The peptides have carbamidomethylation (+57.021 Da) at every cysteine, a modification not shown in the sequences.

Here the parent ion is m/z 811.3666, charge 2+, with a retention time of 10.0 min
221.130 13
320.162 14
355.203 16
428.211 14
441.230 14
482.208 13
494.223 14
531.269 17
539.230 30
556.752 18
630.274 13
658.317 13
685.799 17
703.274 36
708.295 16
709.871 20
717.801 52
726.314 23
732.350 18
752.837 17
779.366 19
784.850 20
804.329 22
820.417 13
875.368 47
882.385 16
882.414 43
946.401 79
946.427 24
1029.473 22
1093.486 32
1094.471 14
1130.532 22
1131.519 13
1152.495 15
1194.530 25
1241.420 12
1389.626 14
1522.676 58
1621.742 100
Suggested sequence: VAQETFAATM[+15.9949]DHER
Conf.: confident, 98%
Elemental formula: C67H104N20O25S | Calculated monoisotopic mass: 1620.7202 Da | Precursor mass error: -1.0 ppm | Intensity explained: 50% | Bond coverage: 8 of 13 | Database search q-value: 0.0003 | Measured neutral mass: 1620.719 Da
Assignments: 320.162 is int. TFA | 428.211 is b4 | 539.230 is y4-17 | 658.317 is b6-18 | 703.274 is y5 | 717.801 is y12-17(2+) | 726.314 is y12(2+) | 752.837 is y13-18(2+) | 779.366 is prec-64(2+) | 804.329 is y6 | 875.368 is y7 | 946.401 is y8 | 1029.473 is y9-64 | 1093.486 is y9 | 1194.530 is y10 | 1522.676 is y13

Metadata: Taxon: Nicotiana benthamiana. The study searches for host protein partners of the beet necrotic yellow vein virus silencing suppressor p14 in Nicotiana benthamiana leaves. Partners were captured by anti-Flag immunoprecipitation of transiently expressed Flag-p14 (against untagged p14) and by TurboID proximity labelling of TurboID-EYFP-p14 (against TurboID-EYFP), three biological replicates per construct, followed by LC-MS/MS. The sample: material: leaf; treatment: TurboID-EYFP-p14 (bait); extract: streptavidin enrichment of biotinylated proteins; dose: 200 µM biotin; time: 40 h post-infiltration plus 6 h biotin; method: timsTOF Pro 2, DDA. Proteins were cut into peptides with trypsin.